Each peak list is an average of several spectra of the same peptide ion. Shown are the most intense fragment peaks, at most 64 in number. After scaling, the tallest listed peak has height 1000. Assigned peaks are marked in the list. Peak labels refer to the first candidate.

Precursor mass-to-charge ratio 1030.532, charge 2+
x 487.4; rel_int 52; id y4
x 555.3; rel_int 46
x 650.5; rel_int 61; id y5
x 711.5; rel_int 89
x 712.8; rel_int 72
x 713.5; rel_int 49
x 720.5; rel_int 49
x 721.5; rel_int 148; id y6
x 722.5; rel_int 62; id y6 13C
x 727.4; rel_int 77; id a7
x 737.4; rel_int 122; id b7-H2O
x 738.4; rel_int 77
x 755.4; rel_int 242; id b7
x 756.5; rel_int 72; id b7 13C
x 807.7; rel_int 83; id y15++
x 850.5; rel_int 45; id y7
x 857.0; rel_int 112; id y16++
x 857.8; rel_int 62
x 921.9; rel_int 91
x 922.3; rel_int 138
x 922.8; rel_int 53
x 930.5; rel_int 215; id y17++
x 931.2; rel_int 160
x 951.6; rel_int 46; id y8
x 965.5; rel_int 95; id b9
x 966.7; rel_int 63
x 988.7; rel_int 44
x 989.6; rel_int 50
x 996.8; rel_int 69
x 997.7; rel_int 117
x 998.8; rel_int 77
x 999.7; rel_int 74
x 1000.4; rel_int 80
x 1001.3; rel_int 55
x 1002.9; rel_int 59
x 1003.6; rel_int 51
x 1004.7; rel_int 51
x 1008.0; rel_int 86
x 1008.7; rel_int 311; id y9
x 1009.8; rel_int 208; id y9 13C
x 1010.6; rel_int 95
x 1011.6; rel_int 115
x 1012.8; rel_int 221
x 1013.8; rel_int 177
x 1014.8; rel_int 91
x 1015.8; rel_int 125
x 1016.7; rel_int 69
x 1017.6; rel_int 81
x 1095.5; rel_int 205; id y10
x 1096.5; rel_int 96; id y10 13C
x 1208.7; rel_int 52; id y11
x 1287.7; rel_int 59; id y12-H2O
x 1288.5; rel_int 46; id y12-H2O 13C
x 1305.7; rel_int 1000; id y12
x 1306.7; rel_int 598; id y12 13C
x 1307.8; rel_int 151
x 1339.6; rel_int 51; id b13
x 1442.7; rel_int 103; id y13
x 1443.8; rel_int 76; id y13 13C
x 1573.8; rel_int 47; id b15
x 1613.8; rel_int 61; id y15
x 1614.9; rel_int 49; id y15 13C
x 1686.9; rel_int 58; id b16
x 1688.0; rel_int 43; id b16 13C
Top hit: TVFVGNHPISGTEAYIAQR, 0.99
Modifications: none
Matched intensity: 61%
Cleavages seen: 14 of 18
Order not shown by the fragments: T1-V2, G5-N6, A17-R19

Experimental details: This sample is of Rattus norvegicus origin. Fragmentation mode: CID. Low-resolution MS/MS; allow 0.5 m/z on fragment masses.